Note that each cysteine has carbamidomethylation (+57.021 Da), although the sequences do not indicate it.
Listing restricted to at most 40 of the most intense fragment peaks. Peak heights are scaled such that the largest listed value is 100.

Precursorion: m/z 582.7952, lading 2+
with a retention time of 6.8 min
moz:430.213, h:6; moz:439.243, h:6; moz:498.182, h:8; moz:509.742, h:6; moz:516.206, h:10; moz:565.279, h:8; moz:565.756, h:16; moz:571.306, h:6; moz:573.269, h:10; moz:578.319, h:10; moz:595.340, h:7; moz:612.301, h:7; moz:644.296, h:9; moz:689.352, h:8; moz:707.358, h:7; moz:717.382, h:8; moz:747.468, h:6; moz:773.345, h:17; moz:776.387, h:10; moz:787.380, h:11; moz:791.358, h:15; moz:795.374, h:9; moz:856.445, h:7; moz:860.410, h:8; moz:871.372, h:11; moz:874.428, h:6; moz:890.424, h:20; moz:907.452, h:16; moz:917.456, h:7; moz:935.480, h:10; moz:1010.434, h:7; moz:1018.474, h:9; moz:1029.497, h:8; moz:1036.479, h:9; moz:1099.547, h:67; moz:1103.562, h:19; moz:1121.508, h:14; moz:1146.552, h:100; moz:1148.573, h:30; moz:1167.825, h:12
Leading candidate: KEEQEFVQK (secure, 99%)
Mods: none
Calculated monoisotopic mass: 1163.5823 Da
Precursor error: -5.5 ppm
Precursor neutral mass: 1163.576 Da
Order not shown by the fragments: E3-E5
Peak assignments:
890.424	b7+
773.345	b6-H2O+
907.452	y7+
791.358	b6+
644.296	b5+
1018.474	b8+
1036.479	y8+
509.742	b8++

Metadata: Taxonomy: Mus musculus. Camk2a+ excitatory neurons in mice were labelled in vivo with a cell-type-specific BONCAT tool (mutant PheRS expressed under Camk2a-Cre), brain regions were dissected, and labelled nascent proteins were enriched and analysed by LC-MS. These runs compare cortex from a BONCAT transgenic mouse with a wild-type background control to identify labelled neuronal proteins. The sample: extract: BONCAT-labelled protein enrichment (DBCO beads). Peptides were produced with trypsin as the protease. The experiment used timsTOF Pro as its mass spectrometer.